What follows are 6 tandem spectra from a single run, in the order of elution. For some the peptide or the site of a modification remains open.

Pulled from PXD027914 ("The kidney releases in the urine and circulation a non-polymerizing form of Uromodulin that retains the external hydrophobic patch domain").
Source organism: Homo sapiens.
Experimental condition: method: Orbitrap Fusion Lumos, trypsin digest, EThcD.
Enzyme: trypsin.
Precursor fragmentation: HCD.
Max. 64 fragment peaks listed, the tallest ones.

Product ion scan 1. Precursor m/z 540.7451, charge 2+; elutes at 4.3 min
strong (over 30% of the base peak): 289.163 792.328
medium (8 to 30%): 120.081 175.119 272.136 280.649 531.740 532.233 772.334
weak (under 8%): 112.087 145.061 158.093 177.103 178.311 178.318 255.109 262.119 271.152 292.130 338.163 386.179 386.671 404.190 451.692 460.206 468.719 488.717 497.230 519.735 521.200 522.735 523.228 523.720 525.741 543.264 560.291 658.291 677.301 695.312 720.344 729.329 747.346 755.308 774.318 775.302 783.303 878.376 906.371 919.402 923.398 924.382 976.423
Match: SGFNDRDNR - 99%
Monoisotopic mass: 1079.4744 Da; Share of listed intensity explained: 89%
Fragment ions:
y1: 175.12
y2: 289.16
y3: 404.19
y4: 560.29
y4++: 280.65
y5++: 338.16
y7++: 468.72
y8++: 497.23
b2: 145.06
b3: 292.13
b5: 521.20
b6: 677.30
b7: 792.33
b8: 906.37
y1-NH3: 158.09
y2-H2O: 271.15
y2-NH3: 272.14
y3-H2O: 386.18
y4-NH3: 543.26
y5-NH3: 658.29
y6-NH3: 772.33
y6-NH3++: 386.67
y7-NH3: 919.40
y7-NH3++: 460.21
y8-NH3: 976.42
y8-NH3++: 488.72
b7-H2O: 774.32
b7-NH3: 775.30
a8: 878.38
precursor-H2O++: 531.74
precursor-NH3++: 532.23
internal FN: 262.12
Imm-R-NH3: 112.09
Imm-F: 120.08

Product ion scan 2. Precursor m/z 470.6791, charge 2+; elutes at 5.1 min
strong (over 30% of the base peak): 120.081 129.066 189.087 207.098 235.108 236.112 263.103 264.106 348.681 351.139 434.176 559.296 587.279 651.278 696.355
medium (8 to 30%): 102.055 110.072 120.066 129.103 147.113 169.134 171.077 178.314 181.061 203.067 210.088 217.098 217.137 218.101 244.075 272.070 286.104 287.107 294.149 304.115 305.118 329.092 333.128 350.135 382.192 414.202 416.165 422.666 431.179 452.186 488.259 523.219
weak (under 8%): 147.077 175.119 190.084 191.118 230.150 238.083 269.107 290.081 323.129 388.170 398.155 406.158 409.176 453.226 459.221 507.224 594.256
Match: EC(+57.02)GANDM(+15.99)K - 90%
Monoisotopic mass: 939.3426 Da; Share of listed intensity explained: 16%
Fragment ions:
y1: 147.11
y2: 294.15
y3: 409.18
y4: 523.22
y5: 594.26
y6: 651.28
y7++: 406.16
b2: 290.08
y1-H2O: 129.10
y2-CH4SO: 230.15
y4-CH4SO: 459.22
y6-CH4SO: 587.28
b2-H2O: 272.07
b3-H2O: 329.09
a1: 102.06

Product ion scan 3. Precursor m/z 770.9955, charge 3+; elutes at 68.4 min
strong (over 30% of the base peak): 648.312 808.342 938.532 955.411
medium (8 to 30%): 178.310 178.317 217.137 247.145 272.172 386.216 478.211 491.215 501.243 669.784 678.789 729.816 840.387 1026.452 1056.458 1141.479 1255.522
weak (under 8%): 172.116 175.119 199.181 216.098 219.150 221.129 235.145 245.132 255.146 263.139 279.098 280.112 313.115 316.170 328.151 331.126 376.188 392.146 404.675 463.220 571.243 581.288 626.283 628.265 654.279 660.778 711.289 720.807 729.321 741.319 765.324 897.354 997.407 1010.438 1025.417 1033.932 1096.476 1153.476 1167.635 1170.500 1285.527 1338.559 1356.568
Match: MLAQHC(+57.02)VDAN(+0.98)NTFC(+57.02)FDNPR - 99%
Monoisotopic mass: 2309.9616 Da; Share of listed intensity explained: 73%
Fragment ions:
y1: 175.12
y2: 272.17
y3: 386.22
y4: 501.24
y5: 648.31
y6: 808.34
y6++: 404.68
y8: 1056.46
y9: 1170.50
y10: 1285.53
y17++: 1033.93
b2: 245.13
b3: 316.17
b5: 581.29
b6: 741.32
b7: 840.39
b8: 955.41
b8++: 478.21
b9: 1026.45
b10: 1141.48
b10++: 571.24
b11: 1255.52
b11++: 628.27
b12: 1356.57
b12++: 678.79
y2-NH3: 255.15
y9-NH3: 1153.48
y17-NH3++: 1025.42
b12-H2O: 1338.56
b12-H2O++: 669.78
b15-NH3++: 897.35
a2: 217.14
precursor-NH3+++: 765.32
internal NT: 216.10
internal N(+0.98)NT-H2O: 313.12
internal N(+0.98)NT: 331.13

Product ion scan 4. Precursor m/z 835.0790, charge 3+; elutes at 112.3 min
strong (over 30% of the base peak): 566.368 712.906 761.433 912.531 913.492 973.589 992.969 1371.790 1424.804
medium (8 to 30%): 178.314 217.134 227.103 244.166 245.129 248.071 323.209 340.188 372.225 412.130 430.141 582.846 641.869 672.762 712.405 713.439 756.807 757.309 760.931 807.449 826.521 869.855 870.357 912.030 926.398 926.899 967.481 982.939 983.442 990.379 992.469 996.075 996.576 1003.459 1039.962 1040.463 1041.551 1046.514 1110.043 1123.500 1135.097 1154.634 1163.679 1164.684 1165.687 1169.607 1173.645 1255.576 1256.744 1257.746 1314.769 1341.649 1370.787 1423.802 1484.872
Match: (+43.01)-LQC(+57.02)VDLHVISNDVC(+57.02)AQVHPQK - 30%
Fragment ions:
y3: 372.23
y7: 807.45
y8: 967.48
y19++: 1110.04

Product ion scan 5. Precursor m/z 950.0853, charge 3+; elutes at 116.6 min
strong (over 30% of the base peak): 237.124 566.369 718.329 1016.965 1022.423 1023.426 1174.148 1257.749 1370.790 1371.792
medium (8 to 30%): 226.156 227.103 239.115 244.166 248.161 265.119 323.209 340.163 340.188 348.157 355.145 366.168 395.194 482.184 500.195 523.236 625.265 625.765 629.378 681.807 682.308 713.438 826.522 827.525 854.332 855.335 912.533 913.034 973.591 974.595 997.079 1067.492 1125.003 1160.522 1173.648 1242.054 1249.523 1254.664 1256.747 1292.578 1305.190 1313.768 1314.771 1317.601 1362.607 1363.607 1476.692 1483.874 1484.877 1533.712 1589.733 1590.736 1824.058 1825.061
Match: TYTYADTPDDFQLHN(+0.98)FSLPEEDTK - 85%
Monoisotopic mass: 2847.2399 Da; Share of listed intensity explained: 23%
Fragment ions:
y2: 248.16
y6: 718.33
y11: 1317.60
y17++: 1016.97
y18++: 1067.49
y19++: 1125.00
y20++: 1160.52
y21++: 1242.05
y22++: 1292.58
b2: 265.12
b3: 366.17
b3-H2O: 348.16
a2: 237.12
internal LPE: 340.19

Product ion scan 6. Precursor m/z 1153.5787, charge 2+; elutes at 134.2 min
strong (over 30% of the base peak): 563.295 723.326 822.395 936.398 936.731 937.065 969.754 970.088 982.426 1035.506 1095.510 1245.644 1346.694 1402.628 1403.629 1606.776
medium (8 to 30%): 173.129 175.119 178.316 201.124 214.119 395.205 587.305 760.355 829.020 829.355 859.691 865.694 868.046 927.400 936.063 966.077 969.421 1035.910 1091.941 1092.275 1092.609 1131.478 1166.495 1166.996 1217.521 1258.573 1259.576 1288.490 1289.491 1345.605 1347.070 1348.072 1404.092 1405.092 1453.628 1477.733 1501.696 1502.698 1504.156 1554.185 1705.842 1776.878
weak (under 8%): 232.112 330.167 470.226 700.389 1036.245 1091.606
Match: ITN(+0.98)ISAVEMTPLPTC(+57.02)LQFNR - 90%
Monoisotopic mass: 2305.1446 Da; Share of listed intensity explained: 18%
Fragment ions:
y1: 175.12
y8: 1035.51
y10: 1245.64
y11: 1346.69
y12: 1477.73
y13: 1606.78
y14: 1705.84
y15: 1776.88
b3: 330.17
b7: 700.39